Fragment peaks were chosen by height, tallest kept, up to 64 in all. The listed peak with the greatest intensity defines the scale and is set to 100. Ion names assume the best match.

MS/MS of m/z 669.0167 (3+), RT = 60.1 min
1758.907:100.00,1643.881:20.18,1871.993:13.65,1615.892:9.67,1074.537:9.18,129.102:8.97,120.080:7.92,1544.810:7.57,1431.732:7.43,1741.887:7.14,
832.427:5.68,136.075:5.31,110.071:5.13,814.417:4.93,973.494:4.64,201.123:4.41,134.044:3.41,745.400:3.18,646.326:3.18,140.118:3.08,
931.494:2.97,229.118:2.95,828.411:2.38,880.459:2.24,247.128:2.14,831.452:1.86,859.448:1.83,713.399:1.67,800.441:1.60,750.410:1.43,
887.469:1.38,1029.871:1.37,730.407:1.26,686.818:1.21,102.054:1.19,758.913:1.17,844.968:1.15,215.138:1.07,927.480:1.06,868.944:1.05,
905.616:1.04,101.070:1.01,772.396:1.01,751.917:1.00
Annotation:
134.044,y1 +D
247.128,y2 +L
730.407,y6
859.448,y7 +E
973.494,y8 +N
1074.537,y9 +T
646.326,b5
745.400,b6 +V
832.427,b7 +S
931.494,b8 +V
1431.732,b12
1544.810,b13 +L
1643.881,b14 +V
1758.907,b15 +D
1871.993,b16 +L
229.118,y2-H2O
814.417,b7-H2O
1741.887,b15-NH3
1615.892,a14
201.123,internal VT
102.054,E immonium
120.080,F immonium
Hits:
* NDRIFVSVTNERLVDLD	0.99
PTMs: none; Elemental formula: C86H141N25O30; Precursor mass error: +0.3 ppm; Matched intensity: 83%; Backbone bonds with an ion: 12 of 16; Observed mass: 2004.028 Da; Order not fixed by the main ion series: N1-F5

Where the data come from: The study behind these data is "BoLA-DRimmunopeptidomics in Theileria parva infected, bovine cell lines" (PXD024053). Organism(s): Bos taurus. Immunopeptidomics of Theileria parva-infected bovine lymphocyte cell lines with defined BoLA genotypes, to identify parasite peptides presented by BoLA-I and BoLA-DR as candidate T-cell antigens. These runs hold BoLA-DR (ILA-21) eluted peptides from individual cell lines, split into pooled odd and even HPLC fractions. No protease digestion was performed before the peptides were measured.